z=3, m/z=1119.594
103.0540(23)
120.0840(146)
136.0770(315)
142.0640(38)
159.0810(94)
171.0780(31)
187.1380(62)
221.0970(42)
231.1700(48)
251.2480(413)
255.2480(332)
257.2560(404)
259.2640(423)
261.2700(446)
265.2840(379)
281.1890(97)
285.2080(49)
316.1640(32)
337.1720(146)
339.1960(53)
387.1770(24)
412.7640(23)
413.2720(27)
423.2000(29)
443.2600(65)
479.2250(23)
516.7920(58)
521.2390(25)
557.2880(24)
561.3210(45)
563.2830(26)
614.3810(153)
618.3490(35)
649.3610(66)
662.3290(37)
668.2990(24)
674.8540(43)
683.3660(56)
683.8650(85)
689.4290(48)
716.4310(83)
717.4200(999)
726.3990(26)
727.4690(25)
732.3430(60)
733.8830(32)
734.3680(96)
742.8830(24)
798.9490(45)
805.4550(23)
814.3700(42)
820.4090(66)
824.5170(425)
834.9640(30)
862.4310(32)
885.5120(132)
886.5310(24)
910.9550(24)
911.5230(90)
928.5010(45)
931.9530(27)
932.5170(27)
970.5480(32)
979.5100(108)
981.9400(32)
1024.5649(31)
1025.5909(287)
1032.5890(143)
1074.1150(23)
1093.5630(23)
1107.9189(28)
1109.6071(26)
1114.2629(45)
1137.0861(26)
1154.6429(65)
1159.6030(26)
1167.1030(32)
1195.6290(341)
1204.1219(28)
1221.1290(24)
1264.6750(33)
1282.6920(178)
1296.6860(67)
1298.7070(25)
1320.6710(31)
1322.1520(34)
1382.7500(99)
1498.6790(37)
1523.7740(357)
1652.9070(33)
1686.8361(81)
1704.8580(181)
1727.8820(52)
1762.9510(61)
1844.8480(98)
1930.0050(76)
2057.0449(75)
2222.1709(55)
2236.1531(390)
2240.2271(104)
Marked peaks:
614.38	y2
727.47	y3
824.52	y4
412.76	y4^2
1025.59	y7
1154.64	y8
1282.69	y9
1652.91	y13
1320.67	y22^2
561.32	b4
618.35	b5
717.42	b6
885.51	b8
1032.59	b9
1195.63	b10
1296.69	b11
1704.86	b15
1264.68	y9-18
928.50	y15-17^2
1523.77	b14-18
1686.84	b15-18
2057.04	b19-18
689.43	a6
316.16	int. PAF
479.23	int. PAFY
136.08	imm Y
Likeliest peptide: [TMTpro]-AGGAGVPAFYTSTGYGTLVQEGGSPIK[TMTpro]Y
Probability correct: 0.99
Close rivals: -
Modified residues: a TMTpro tag on the N-terminus and a TMTpro tag on K27; Formula: C141[13C]14H236N32[15N]4O46; Calculated monoisotopic mass: 3355.7586 Da; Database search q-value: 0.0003; Neutral mass: 3355.760 Da; Specificity: one end was not made by the enzyme

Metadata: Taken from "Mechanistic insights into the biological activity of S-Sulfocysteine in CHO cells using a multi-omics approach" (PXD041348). Derived from Cricetulus griseus. Sample details: run type: fraction series; strain: CHO-K1 GS; material: cells; extract: tryptic peptides, high pH reversed-phase fraction; fraction: fraction 3. The protein sample was treated with trypsin for digestion. Acquisition instrument: timsTOF Pro.